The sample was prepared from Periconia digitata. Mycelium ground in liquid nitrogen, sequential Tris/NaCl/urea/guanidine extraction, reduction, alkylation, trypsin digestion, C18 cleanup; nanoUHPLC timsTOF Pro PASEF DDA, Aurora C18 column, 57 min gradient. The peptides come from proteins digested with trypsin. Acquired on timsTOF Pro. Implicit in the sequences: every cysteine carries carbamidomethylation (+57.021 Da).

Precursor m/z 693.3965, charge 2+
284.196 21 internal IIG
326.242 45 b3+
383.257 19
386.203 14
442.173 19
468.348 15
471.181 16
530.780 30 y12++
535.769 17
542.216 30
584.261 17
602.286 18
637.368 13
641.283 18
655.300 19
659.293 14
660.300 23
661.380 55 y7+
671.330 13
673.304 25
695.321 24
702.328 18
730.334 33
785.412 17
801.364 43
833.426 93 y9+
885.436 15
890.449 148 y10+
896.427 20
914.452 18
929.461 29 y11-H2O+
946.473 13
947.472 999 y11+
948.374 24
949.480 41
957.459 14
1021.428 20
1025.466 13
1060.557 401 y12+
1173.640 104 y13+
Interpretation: IVIIGGGDTATVAAK (highly likely)
PTMs: none; Precursor error: -10.2 ppm; Share of listed intensity explained: 76%; Cleavages seen: 6 of 14; Organism: Periconia digitata; Order not shown by the fragments: I1-V2, G7-D8, T9-K15